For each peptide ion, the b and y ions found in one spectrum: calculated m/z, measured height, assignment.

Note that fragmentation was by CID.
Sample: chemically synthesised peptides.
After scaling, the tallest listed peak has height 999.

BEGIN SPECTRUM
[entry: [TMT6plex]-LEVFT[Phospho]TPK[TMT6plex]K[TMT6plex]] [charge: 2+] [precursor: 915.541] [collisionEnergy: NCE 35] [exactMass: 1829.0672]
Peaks
(343.2543, 70) (b(1))
(376.2757, 220) (y(1))
(466.3207, 10) (y(4)(2+))
(472.2969, 320) (b(2))
(556.8277, 10) (y(5)(2+))
(571.3653, 210) (b(3))
(630.3619, 100) (y(6)(2+))
(679.8961, 30) (y(7)(2+))
(718.4337, 250) (b(4))
(727.9067, 60) (b(8)(2+))
(733.5336, 60) (y(2))
(744.4174, 30) (y(8)(2+))
(830.5864, 839) (y(3))
(899.4477, 30) (b(5))
(931.6341, 999) (y(4))
(1000.4954, 20) (b(6))
(1112.6481, 30) (y(5))
(1259.7166, 70) (y(6))
(1358.7849, 50) (y(7))
(1454.8060, 50) (b(8))
(1487.8275, 20) (y(8))
END SPECTRUM

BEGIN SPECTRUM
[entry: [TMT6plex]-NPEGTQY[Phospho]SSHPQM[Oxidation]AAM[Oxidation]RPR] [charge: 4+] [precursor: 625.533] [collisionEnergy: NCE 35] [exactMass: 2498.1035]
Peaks
(216.1200, 55) (y(5)(3+))
(272.1717, 100) (y(2))
(288.8108, 11) (y(7)(3+))
(344.2131, 378) (b(1))
(359.1949, 22) (y(6)(2+))
(409.5342, 67) (y(10)(3+))
(428.2728, 22) (y(3))
(432.7126, 89) (y(7)(2+))
(438.5449, 22) (y(11)(3+))
(441.2659, 22) (b(2))
(467.5556, 89) (y(12)(3+))
(496.7419, 33) (y(8)(2+))
(545.2682, 677) (y(9)(2+))
(548.5654, 78) (y(13)(3+))
(570.3085, 677) (b(3))
(575.3082, 89) (y(4))
(591.2516, 200) (y(14)(3+))
(613.7977, 200) (y(10)(2+))
(627.3300, 33) (b(4))
(643.9413, 211) (y(16)(3+))
(646.3453, 33) (y(5))
(657.3137, 233) (y(11)(2+))
(700.8297, 344) (y(12)(2+))
(705.7980, 155) (b(10)(2+))
(717.3824, 22) (y(6))
(719.3065, 211) (y(18)(3+))
(728.3776, 289) (b(5))
(743.3203, 999) (b(17)(3+))
(754.3245, 55) (b(11)(2+))
(775.6712, 178) (b(18)(3+))
(818.3538, 22) (b(12)(2+))
(822.3445, 466) (y(13)(2+))
(856.4362, 167) (b(6))
(864.4178, 11) (y(7))
(886.3738, 78) (y(14)(2+))
(927.3900, 11) (b(14)(2+))
(936.8977, 44) (y(15)(2+))
(965.4084, 133) (y(16)(2+))
(992.4764, 11) (y(8))
(1089.5292, 11) (y(9))
(1099.4658, 22) (b(7))
(1186.4979, 11) (b(8))
(1273.5299, 11) (b(9))
END SPECTRUM

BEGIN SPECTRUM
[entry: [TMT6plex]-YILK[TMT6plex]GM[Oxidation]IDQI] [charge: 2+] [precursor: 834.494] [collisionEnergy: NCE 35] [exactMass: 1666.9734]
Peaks
(393.2336, 80) (b(1))
(488.2715, 70) (y(4))
(506.3176, 90) (b(2))
(517.3442, 20) (b(5)(2+))
(525.2968, 10) (y(7)(2+))
(581.8388, 20) (y(8)(2+))
(590.8619, 80) (b(6)(2+))
(619.4017, 130) (b(3))
(635.3069, 30) (y(5))
(638.3808, 30) (y(9)(2+))
(647.4039, 80) (b(7)(2+))
(692.3284, 30) (y(6))
(704.9174, 999) (b(8)(2+))
(768.9467, 350) (b(9)(2+))
(976.6595, 80) (b(4))
(1049.5863, 40) (y(7))
(1162.6703, 20) (y(8))
(1180.7164, 10) (b(6))
(1275.7544, 30) (y(9))
END SPECTRUM

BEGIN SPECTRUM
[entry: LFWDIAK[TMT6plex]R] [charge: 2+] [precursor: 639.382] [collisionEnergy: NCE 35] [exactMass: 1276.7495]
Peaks
(261.1598, 60) (b(2))
(358.7527, 999) (y(4)(2+))
(416.2661, 100) (y(5)(2+))
(447.2391, 50) (b(3))
(509.3058, 450) (y(6)(2+))
(532.3768, 70) (y(2))
(552.3262, 50) (b(7)(2+))
(562.2660, 250) (b(4))
(582.8400, 300) (y(7)(2+))
(603.4139, 190) (y(3))
(675.3501, 40) (b(5))
(716.4980, 100) (y(4))
(746.3872, 20) (b(6))
(831.5250, 140) (y(5))
(1017.6043, 150) (y(6))
(1103.6451, 210) (b(7))
(1164.6727, 10) (y(7))
END SPECTRUM

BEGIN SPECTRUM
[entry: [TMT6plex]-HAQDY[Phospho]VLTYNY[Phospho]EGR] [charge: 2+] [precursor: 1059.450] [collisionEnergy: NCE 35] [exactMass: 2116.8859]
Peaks
(361.1830, 40) (y(3))
(367.2291, 200) (b(1))
(438.2662, 190) (b(2))
(566.3248, 200) (b(3))
(604.2126, 100) (y(4))
(681.3517, 999) (b(4))
(700.8261, 80) (b(9)(2+))
(718.2556, 350) (y(5))
(719.2780, 80) (y(10)(2+))
(879.3624, 10) (b(11)(2+))
(881.3189, 549) (y(6))
(924.3814, 200) (b(5))
(943.8837, 220) (b(12)(2+))
(972.3944, 60) (b(13)(2+))
(982.3666, 689) (y(7))
(1023.4498, 460) (b(6))
(1095.4507, 400) (y(8))
(1136.5339, 589) (b(7))
(1194.5190, 170) (y(9))
(1237.5815, 100) (b(8))
(1400.6449, 100) (b(9))
(1437.5487, 609) (y(10))
(1514.6879, 110) (b(10))
(1552.5757, 110) (y(11))
(1751.6714, 200) (y(13))
(1757.7175, 30) (b(11))
(1886.7601, 90) (b(12))
(1943.7815, 30) (b(13))
END SPECTRUM

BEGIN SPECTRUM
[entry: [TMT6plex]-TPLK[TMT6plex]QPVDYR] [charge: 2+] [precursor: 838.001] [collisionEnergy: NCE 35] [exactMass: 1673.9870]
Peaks
(331.2179, 60) (b(1))
(338.1823, 549) (y(2))
(453.2092, 20) (y(3))
(541.3547, 10) (b(3))
(567.8271, 30) (y(7)(2+))
(611.8998, 10) (b(7)(2+))
(624.3691, 20) (y(8)(2+))
(649.3304, 100) (y(5))
(669.4133, 110) (b(8)(2+))
(672.8955, 300) (y(9)(2+))
(750.9449, 70) (b(9)(2+))
(777.3890, 40) (y(6))
(898.6126, 40) (b(4))
(1026.6711, 110) (b(5))
(1134.6469, 10) (y(7))
(1222.7924, 30) (b(7))
(1337.8193, 999) (b(8))
(1344.7837, 310) (y(9))
(1500.8827, 30) (b(9))
END SPECTRUM

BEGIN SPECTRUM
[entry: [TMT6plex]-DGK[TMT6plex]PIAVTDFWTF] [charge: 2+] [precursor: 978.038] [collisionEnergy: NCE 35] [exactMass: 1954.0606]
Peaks
(345.1971, 100) (b(1))
(520.8289, 90) (b(6)(2+))
(570.3631, 80) (b(7)(2+))
(620.8869, 40) (b(8)(2+))
(678.4004, 999) (b(9)(2+))
(751.9346, 400) (b(10)(2+))
(759.4765, 100) (b(3))
(844.9742, 390) (b(11)(2+))
(856.5293, 10) (b(4))
(895.4981, 340) (b(12)(2+))
(1040.6505, 60) (b(6))
(1139.7189, 80) (b(7))
(1196.5986, 40) (y(10))
(1240.7666, 20) (b(8))
(1355.7935, 50) (b(9))
(1502.8619, 40) (b(10))
(1610.8781, 100) (y(12))
END SPECTRUM

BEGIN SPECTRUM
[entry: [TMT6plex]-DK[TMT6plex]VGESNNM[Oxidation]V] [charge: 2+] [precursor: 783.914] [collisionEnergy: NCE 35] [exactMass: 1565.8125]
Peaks
(345.1971, 333) (b(1))
(494.2974, 222) (b(5)(2+))
(594.8349, 222) (b(7)(2+))
(651.8563, 888) (b(8)(2+))
(702.4550, 333) (b(2))
(725.3740, 999) (b(9)(2+))
(766.3036, 555) (y(7))
(801.5234, 111) (b(3))
(987.5875, 222) (b(5))
(1222.6299, 222) (y(9))
END SPECTRUM

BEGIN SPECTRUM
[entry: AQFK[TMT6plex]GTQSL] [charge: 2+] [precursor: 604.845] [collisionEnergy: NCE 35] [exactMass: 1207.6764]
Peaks
(200.1030, 131) (b(2))
(219.1339, 66) (y(2))
(347.1714, 223) (b(3))
(431.7528, 92) (b(6)(2+))
(448.2402, 105) (y(4))
(495.7821, 670) (b(7)(2+))
(505.2617, 999) (y(5))
(539.2982, 973) (b(8)(2+))
(569.3269, 171) (y(8)(2+))
(704.4293, 657) (b(4))
(761.4507, 131) (b(5))
(862.4984, 736) (b(6))
(990.5570, 131) (b(7))
(1009.5880, 368) (y(7))
END SPECTRUM

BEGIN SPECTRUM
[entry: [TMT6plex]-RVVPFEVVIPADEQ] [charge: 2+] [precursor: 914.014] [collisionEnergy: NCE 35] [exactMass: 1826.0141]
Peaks
(386.2713, 20) (b(1))
(391.1460, 20) (y(3))
(485.3397, 30) (b(2))
(528.8238, 110) (b(7)(2+))
(559.2358, 539) (y(5))
(578.3580, 220) (b(8)(2+))
(584.4081, 130) (b(3))
(634.9000, 190) (b(9)(2+))
(672.3199, 140) (y(6))
(681.4609, 40) (b(4))
(683.4265, 40) (b(10)(2+))
(718.9450, 60) (b(11)(2+))
(771.3883, 20) (y(7))
(776.4584, 539) (b(12)(2+))
(828.5293, 50) (b(5))
(840.9797, 270) (b(13)(2+))
(870.4567, 90) (y(8))
(957.5719, 110) (b(6))
(1056.6404, 110) (b(7))
(1155.7087, 280) (b(8))
(1243.6205, 40) (y(11))
(1268.7928, 999) (b(9))
(1436.8827, 20) (b(11))
(1551.9097, 20) (b(12))
(1680.9523, 20) (b(13))
END SPECTRUM

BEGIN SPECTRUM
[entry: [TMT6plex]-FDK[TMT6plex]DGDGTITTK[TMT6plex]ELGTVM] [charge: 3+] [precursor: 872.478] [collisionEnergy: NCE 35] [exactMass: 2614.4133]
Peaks
(482.7788, 500) (b(4)(2+))
(492.2656, 83) (b(2))
(568.8030, 999) (b(6)(2+))
(647.8376, 83) (b(8)(2+))
(704.3796, 83) (b(9)(2+))
(1048.5775, 83) (b(13)(2+))
(1062.5847, 166) (y(16)(2+))
(1479.8290, 166) (y(12))
END SPECTRUM

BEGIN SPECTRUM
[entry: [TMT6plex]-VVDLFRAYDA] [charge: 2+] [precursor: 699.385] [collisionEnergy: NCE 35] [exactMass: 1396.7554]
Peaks
(329.2386, 40) (b(1))
(428.3070, 30) (b(2))
(480.2974, 70) (b(6)(2+))
(515.8160, 20) (b(7)(2+))
(543.3340, 290) (b(3))
(597.3477, 70) (b(8)(2+))
(654.8611, 999) (b(9)(2+))
(656.4180, 60) (b(4))
(742.3519, 10) (y(6))
(803.4865, 30) (b(5))
(855.4359, 240) (y(7))
(970.4629, 30) (y(8))
(1069.5312, 70) (y(9))
END SPECTRUM